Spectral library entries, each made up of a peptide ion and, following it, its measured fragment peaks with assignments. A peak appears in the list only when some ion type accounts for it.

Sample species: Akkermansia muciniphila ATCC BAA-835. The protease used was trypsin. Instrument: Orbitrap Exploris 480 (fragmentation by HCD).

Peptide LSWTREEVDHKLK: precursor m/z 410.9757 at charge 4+
(102.055 11%) immonium E; (110.071 38%) immonium H; (129.102 87%) y1-H2O; (130.086 28%) y1-NH3; (147.113 31%) y1
(159.092 35%) immonium W; (173.129 27%) a2; (201.123 14%) b2; (260.197 18%) y2; (263.179 32%) y4 2+
(388.291 15%) y3; (480.926 26%) y11 3+; (494.272 33%) int. DHKL; (509.936 58%) y12 3+; (516.241 12%) int. TREE
(525.352 28%) y4; (618.839 28%) y10-H2O 2+; (627.844 100%) y10 2+; (640.380 23%) y5; (691.349 19%) b11 2+
(720.884 16%) y11 2+
Estimated probability: 0.99

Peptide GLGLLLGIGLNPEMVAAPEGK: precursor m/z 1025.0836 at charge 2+
(129.102 51%) y1-H2O; (147.113 8%) y1; (171.113 10%) b2; (200.139 25%) a3; (204.135 14%) y2
(228.134 38%) b3; (284.196 19%) int. LGL; (313.224 29%) a4; (341.219 48%) b4; (426.308 49%) a5
(430.230 100%) y4; (454.303 55%) b5; (501.268 37%) y5; (539.393 30%) a6; (549.376 10%) b6-H2O
(567.386 21%) b6; (572.305 36%) y6; (596.416 23%) a7; (606.398 17%) b7-H2O; (624.409 30%) b7
(671.375 17%) y7; (709.500 11%) a8; (719.485 14%) b8-H2O; (737.497 12%) b8; (802.415 12%) y8
(1016.068 9%) parent-H2O 2+; (1016.556 9%) parent-NH3 2+; (1028.509 63%) y10; (1142.553 33%) y11; (1255.642 14%) y12
(1312.658 80%) y13; (1425.735 17%) y14; (1482.765 57%) y15; (1595.844 22%) y16
Estimated probability: 0.90